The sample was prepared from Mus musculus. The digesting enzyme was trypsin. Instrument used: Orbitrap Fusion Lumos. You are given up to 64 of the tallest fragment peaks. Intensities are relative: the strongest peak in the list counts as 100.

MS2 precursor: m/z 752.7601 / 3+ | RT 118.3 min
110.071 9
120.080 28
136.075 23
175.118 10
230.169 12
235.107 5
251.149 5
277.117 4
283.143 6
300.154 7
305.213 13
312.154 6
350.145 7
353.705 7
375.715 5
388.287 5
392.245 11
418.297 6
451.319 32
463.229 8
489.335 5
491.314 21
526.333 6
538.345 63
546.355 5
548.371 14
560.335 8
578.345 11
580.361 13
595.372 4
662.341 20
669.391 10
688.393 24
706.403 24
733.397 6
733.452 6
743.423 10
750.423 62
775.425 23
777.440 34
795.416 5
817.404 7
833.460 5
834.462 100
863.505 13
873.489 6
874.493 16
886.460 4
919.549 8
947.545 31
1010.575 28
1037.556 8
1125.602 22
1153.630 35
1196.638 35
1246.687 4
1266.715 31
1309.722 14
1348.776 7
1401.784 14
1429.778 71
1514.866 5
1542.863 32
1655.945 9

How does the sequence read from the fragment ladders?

The precursor at m/z 752.7601, charge 3+, has a neutral mass of 2255.258 Da.

Reading from the C-terminal end, the y series starts at water plus a proton (19.018):
y1 175.118: +156.100 = R
y ion 538.345: +363.227 = a stretch that the mass alone does not identify
y ion 750.423: +212.078 = possibly D + P (order not shown)
y ion 863.505: +113.082 = L/I
y ion 1010.575: +147.070 = F
y ion 1125.602: +115.027 = D
y ion 1196.638: +71.036 = A
y ion 1309.722: +113.084 = L/I
MH+ - last y ion: 946.54 = a stretch that the mass alone does not identify

b ions read from the N-terminal end; the starting point is a proton (1.007):
b1 392.245: +391.238 = S with the terminal +304.21
b2 491.314: +99.069 = V
b3 578.345: +87.031 = S
b4 706.403: +128.058 = Q
b5 777.440: +71.037 = A
b6 834.462: +57.022 = G
b7 947.545: +113.083 = L/I
b ion 1246.687: +299.142 = a stretch that the mass alone does not identify

So far the sequence reads [TMTpro]-SVSQAGLLADFL<gap 212.078><gap 363.227>R, with masses in place of the unread parts. L is written for L/I.

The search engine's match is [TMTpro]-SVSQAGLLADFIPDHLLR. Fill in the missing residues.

212.078 Da is PD, whose residues add up to 212.080.
363.227 Da is HLL, whose residues add up to 363.227.
Calculated mass 2255.260 Da; observed 2255.258 Da.

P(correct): 0.99
Peak labels:
* 834.46 = b6
* 538.35 = y4
* 750.42 = y6
* 1196.64 = y10
* 777.44 = b5
* 947.55 = b7
* 120.08 = imm(F)
* 1010.58 = y8
* 688.39 = b4-H2O
* 706.40 = b4
* 1125.60 = y9
* 491.31 = b2
* 1309.72 = y11
* 305.21 = whole tag
* 863.51 = y7
* 392.25 = b1
* 578.35 = b3
* 175.12 = y1
* 110.07 = imm(H)
* 919.55 = a7
* 463.23 = int. IPDH
* 560.34 = b3-H2O
* 350.15 = int. PDH
* 300.15 = int. LAD
* 733.40 = y6-NH3
* 251.15 = int. HL
* 375.72 = y6^2
* 1246.69 = b10